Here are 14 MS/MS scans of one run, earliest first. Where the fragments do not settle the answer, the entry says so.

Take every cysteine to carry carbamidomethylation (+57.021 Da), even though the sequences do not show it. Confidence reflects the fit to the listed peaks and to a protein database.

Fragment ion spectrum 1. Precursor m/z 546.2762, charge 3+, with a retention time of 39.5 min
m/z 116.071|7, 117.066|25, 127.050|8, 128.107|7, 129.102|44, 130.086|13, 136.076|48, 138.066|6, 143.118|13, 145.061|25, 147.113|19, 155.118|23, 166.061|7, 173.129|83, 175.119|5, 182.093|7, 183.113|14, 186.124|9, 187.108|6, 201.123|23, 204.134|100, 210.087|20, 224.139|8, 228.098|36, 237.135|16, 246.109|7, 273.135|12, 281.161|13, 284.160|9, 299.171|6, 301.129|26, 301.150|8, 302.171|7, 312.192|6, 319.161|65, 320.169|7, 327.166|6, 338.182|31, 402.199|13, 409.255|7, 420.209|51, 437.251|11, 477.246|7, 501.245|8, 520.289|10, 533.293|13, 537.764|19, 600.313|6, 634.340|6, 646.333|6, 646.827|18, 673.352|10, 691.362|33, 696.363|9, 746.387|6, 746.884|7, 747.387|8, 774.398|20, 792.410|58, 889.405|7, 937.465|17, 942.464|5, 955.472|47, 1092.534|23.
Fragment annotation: none made
Putative IDs: no peptide assigned

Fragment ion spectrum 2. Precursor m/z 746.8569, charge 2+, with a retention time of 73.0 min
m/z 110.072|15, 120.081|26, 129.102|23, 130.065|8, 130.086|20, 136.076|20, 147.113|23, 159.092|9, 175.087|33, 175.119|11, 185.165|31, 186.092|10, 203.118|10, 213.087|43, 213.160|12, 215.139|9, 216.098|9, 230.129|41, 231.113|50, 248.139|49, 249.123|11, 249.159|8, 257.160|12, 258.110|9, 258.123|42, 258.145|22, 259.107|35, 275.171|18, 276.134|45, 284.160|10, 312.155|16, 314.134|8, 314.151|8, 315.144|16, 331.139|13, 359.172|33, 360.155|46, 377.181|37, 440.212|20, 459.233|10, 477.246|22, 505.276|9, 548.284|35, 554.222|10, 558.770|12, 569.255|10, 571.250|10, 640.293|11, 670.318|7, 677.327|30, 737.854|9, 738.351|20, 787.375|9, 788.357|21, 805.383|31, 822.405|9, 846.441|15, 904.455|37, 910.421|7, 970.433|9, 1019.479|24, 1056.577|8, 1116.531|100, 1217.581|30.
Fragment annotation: none made
Putative IDs: unknown

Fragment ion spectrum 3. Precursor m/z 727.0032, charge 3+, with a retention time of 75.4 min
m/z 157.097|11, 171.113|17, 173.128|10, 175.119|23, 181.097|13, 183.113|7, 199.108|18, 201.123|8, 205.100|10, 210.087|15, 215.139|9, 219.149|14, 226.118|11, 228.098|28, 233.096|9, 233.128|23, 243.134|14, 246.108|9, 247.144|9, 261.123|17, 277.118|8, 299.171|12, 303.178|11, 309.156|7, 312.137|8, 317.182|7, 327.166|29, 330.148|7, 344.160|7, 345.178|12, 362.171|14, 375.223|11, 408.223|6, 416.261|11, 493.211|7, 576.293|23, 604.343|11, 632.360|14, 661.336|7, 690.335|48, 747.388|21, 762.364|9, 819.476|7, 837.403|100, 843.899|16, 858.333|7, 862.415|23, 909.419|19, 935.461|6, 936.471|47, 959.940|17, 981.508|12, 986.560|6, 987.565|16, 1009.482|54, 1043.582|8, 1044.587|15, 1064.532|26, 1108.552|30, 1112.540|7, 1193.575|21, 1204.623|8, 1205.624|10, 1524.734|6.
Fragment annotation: none made
Putative IDs: no confident match

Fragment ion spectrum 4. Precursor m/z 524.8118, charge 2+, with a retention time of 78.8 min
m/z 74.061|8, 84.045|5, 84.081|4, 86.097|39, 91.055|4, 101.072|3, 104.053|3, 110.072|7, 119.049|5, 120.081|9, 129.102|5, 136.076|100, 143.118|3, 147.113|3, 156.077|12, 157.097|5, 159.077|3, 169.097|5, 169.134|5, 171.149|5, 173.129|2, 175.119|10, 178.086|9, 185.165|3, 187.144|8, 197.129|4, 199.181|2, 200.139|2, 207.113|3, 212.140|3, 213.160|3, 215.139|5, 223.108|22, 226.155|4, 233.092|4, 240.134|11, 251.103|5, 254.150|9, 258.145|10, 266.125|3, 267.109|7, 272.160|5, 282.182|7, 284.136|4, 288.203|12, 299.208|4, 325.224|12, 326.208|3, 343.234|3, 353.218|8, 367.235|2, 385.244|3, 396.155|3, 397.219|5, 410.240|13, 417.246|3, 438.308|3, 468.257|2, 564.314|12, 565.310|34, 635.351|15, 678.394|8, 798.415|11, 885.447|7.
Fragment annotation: none made
Putative IDs: unassigned
A peptide near this m/z would explain some peaks: YSYAFELR, 2+, precursor 524.76. Ions: 175.119 (y1); 251.103 (b2); 288.203 (y2); 417.246 (y3); 564.314 (y4); 635.351 (y5); 798.415 (y6); 885.447 (y7)

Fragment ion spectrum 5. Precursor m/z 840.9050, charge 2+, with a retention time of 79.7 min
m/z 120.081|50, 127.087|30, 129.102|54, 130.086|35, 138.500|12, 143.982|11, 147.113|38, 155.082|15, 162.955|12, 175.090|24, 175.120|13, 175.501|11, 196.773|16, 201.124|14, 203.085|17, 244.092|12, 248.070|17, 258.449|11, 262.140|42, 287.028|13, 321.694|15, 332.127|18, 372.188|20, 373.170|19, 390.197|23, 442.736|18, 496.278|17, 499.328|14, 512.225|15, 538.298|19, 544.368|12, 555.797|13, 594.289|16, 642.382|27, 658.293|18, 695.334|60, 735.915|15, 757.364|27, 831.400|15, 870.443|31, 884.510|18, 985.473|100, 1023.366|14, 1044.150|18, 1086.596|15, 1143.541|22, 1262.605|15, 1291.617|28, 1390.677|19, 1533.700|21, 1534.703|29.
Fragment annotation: none made
Putative IDs: none found

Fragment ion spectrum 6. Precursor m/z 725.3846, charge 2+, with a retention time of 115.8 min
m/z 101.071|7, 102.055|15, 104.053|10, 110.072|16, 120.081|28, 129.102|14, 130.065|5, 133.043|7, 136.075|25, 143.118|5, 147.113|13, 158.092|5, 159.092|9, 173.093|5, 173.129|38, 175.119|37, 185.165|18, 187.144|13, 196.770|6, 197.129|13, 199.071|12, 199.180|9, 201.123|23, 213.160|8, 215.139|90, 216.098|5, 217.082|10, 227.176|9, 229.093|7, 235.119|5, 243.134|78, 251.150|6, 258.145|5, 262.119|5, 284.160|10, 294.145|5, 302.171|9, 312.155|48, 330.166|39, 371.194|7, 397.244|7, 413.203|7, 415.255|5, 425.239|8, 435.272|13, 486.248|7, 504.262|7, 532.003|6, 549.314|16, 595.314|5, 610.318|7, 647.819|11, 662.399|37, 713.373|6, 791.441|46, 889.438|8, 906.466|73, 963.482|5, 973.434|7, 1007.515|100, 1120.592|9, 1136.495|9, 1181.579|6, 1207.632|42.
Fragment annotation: none made
Putative IDs: no confident match

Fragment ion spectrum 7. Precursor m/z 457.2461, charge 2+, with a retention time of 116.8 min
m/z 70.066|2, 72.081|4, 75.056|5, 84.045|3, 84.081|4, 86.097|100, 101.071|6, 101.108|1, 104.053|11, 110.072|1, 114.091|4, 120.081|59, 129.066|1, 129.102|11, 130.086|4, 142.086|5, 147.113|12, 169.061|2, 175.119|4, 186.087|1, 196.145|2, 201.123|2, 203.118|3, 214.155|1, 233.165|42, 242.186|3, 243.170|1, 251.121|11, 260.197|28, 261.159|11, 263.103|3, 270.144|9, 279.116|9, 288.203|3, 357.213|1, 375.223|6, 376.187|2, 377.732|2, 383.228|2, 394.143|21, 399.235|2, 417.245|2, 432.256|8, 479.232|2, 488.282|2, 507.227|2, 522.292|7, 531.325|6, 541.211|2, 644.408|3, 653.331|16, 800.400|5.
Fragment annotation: none made
Putative IDs: unknown

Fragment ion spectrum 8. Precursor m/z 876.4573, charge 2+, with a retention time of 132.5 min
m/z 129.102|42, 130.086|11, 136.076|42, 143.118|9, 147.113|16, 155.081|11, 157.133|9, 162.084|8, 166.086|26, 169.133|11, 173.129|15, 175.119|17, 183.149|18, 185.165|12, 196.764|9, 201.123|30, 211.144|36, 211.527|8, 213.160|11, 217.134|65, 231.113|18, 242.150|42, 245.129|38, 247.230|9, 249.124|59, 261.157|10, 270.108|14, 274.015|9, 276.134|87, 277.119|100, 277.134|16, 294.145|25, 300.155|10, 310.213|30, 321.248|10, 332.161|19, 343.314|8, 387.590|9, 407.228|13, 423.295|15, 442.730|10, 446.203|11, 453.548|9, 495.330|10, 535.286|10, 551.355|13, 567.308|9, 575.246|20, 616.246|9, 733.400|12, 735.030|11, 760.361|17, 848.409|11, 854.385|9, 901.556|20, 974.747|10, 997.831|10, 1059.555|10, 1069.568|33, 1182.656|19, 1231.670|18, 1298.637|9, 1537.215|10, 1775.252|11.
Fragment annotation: none made
Putative IDs: no peptide assigned

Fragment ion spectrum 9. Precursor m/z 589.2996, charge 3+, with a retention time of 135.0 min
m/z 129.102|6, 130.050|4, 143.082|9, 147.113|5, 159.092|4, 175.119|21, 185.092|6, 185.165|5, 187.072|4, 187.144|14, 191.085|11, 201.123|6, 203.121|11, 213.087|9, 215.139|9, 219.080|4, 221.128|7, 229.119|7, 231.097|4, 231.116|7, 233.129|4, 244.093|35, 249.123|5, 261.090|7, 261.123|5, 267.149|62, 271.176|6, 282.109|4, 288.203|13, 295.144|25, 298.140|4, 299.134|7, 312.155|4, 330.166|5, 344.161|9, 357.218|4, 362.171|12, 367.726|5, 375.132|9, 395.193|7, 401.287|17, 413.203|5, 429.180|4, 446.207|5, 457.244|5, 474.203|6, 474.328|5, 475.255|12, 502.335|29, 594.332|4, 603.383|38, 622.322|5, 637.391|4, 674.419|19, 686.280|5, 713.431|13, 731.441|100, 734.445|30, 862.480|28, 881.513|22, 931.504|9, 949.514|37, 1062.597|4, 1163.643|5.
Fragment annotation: none made
Putative IDs: none found

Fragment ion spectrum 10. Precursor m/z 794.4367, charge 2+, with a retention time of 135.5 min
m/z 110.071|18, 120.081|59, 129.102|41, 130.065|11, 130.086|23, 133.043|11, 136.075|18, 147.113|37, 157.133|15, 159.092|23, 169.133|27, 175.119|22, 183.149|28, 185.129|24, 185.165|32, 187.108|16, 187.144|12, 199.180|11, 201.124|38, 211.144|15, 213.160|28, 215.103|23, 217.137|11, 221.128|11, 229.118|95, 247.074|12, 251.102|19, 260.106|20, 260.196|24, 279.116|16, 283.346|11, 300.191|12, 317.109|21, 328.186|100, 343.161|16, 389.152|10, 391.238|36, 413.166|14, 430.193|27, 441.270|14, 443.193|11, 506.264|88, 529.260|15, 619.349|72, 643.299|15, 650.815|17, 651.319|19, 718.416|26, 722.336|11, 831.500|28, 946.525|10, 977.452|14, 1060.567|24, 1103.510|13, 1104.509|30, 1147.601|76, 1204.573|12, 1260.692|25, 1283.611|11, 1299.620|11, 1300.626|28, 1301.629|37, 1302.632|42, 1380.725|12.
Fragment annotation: none made
Putative IDs: none found

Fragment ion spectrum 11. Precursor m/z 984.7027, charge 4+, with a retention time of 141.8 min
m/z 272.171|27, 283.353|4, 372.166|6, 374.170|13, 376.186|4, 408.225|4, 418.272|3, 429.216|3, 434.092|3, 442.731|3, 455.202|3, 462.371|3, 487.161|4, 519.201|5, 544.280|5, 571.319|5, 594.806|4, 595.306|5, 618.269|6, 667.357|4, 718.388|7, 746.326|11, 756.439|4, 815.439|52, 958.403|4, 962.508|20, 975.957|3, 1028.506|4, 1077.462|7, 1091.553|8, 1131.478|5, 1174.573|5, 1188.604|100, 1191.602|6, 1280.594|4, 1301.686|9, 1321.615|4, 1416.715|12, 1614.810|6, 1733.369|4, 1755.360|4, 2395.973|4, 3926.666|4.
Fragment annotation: none made
Putative IDs: no reliable match

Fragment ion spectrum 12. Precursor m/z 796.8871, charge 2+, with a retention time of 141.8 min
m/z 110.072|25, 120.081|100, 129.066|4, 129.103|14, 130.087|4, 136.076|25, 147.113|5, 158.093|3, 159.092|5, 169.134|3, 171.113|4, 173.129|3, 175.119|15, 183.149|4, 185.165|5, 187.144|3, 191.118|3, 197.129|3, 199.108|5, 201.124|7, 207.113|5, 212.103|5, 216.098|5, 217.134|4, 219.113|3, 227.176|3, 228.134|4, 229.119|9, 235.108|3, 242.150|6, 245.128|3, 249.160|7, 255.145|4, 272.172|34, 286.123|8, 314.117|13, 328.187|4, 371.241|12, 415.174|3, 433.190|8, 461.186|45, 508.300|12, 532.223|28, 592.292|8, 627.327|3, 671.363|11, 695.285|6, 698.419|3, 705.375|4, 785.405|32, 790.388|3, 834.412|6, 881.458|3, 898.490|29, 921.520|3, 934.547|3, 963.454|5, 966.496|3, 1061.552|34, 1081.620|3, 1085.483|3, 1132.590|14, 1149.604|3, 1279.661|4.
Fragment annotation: none made
Putative IDs: unassigned

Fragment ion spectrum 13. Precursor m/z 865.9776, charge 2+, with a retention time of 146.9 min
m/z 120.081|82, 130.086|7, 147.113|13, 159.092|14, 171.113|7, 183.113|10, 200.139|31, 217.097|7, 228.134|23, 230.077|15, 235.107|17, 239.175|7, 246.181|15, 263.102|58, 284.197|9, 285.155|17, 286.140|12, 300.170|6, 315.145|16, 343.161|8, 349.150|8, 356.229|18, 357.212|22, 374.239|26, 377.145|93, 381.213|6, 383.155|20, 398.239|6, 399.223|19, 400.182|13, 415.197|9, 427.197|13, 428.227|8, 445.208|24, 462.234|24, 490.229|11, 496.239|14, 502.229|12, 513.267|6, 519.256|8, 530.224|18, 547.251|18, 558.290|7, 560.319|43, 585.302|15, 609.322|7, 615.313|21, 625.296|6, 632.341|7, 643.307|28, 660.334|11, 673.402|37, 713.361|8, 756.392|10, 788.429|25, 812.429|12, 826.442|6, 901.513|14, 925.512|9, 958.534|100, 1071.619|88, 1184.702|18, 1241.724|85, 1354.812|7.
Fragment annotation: none made
Putative IDs: none found

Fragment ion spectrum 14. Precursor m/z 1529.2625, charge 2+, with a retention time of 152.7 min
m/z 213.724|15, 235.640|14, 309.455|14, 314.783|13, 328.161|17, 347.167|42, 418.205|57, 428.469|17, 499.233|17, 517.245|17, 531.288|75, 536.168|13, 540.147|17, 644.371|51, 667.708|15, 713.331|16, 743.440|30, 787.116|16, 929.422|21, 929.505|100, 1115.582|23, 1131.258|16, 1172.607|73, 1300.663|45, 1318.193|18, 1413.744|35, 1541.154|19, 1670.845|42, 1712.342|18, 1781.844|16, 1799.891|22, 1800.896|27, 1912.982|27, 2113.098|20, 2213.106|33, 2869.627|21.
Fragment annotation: none made
Putative IDs: unidentified

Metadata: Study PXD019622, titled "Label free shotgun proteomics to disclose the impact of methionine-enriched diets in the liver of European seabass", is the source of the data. Source organism: Dicentrarchus labrax. The sample: material: liver; time: 85 days of feeding. The protein sample was treated with trypsin for digestion. Spectrometer: Q Exactive.